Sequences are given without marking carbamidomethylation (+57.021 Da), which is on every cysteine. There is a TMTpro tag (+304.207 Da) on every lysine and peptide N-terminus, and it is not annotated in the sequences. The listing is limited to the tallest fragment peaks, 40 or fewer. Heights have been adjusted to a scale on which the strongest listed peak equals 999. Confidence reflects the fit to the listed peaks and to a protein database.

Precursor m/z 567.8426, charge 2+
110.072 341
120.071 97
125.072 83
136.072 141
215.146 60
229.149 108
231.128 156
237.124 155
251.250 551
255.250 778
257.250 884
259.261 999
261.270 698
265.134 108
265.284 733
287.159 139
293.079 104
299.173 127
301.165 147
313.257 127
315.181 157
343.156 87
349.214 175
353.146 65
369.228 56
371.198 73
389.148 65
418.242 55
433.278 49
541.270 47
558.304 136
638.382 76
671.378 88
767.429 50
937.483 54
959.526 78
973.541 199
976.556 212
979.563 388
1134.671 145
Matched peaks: 418.242 (y4)
Plausible peptides:
#1 VALEGVSR - 60%
Neutral mass: 1133.671 Da

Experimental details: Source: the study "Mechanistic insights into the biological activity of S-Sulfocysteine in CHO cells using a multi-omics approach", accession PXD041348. The sample was prepared from Cricetulus griseus. Experimental condition: run type: fraction series; strain: CHO-K1 GS; material: cells; extract: tryptic peptides, high pH reversed-phase fraction; fraction: fraction 2. Protease for the digest: trypsin. Spectrometer: timsTOF Pro.